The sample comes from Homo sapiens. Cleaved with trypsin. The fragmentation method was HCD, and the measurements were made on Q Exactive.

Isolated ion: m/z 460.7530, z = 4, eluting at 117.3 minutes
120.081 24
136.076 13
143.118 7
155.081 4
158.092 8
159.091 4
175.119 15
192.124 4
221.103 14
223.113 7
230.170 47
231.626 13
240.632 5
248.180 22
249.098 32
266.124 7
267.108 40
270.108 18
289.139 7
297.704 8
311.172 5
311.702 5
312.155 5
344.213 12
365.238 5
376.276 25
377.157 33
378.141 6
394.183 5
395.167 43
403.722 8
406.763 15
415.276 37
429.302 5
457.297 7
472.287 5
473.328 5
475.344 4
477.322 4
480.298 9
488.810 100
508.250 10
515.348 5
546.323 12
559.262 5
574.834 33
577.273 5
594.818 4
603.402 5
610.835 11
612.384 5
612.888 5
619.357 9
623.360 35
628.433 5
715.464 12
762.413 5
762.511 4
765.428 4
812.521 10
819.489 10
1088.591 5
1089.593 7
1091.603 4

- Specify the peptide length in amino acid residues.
  Number of residues: 14.

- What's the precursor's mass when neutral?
  1838.983 Da. Working: subtract the proton mass 1.00728 from the m/z, then multiply by 4.

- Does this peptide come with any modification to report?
  Yes, modified as follows: a TMT 6/10/11-plex tag on K14.

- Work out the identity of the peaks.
  y1 = 376.276, y5^2+ = 415.276, y6^2+ = 488.810, y7^2+ = 546.323, y8^2+ = 574.834, y9^2+ = 623.360, b2 = 267.108, b3 = 395.167, b4 = 508.250, y2-NH3 = 515.348, y3-NH3 = 628.433, y4-NH3 = 715.464, y5-NH3 = 812.521, y5-NH3^2+ = 406.763, y6-NH3^2+ = 480.298, b2-H2O = 249.098, b3-H2O = 377.157, b3-NH3 = 378.141, b5-H2O = 577.273, b5-H2O^2+ = 289.139, internal PG = 155.081, internal HQ = 266.124, internal PGD = 270.108, immonium F = 120.081, intact tag = 230.170

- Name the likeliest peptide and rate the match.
  1. EHQISPGDFPSLRK[TMT6plex], 0.99

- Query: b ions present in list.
  b2, b3 and b4.

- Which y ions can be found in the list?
  y1, y5, y6, y7, y8 and y9.